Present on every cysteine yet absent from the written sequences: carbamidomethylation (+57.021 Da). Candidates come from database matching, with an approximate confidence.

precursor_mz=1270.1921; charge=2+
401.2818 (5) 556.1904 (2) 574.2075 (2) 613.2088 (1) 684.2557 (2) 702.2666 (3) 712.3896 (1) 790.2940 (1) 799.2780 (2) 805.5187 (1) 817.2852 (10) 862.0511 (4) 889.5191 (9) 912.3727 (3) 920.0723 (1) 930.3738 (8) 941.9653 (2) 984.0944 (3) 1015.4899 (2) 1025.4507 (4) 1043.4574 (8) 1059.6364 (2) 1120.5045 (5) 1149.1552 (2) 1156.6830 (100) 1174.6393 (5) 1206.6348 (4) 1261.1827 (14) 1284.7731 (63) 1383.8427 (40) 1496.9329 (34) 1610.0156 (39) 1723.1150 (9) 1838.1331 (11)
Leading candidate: EDEAEGADILLVKPGLPYLDIIR
Certainty: 0.99
Theoretical neutral mass: 2538.3581 Da
Explained intensity: 95%
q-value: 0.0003
Neutral mass: 2538.370 Da
Stretches of unproven order: E1-E5, G6-A7, G15-L16, P17-D20, I21-R23
Peak assignments: y3 401.2818 | y7 889.5191 | y9 1059.6364 | y10 1156.6830 | y11 1284.7731 | y12 1383.8427 | y13 1496.9329 | y14 1610.0156 | y14²⁺ 805.5187 | y15 1723.1150 | y15²⁺ 862.0511 | y16 1838.1331 | b5 574.2075 | b7 702.2666 | b8 817.2852 | b9 930.3738 | b10 1043.4574 | b5-H2O 556.1904 | b6-H2O 613.2088 | b7-H2O 684.2557 | b8-H2O 799.2780 | b9-H2O 912.3727 | b10-H2O 1025.4507 | b22-NH3²⁺ 1174.6393 | precursor-H2O²⁺ 1261.1827

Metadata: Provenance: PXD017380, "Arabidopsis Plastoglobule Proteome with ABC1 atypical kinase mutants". Source organism: Arabidopsis thaliana. Recorded for this sample: strain: Col-0; time: 2.5 weeks growth; medium: soil, 16 hour photoperiod. Digestion was done with trypsin. Run on Q Exactive.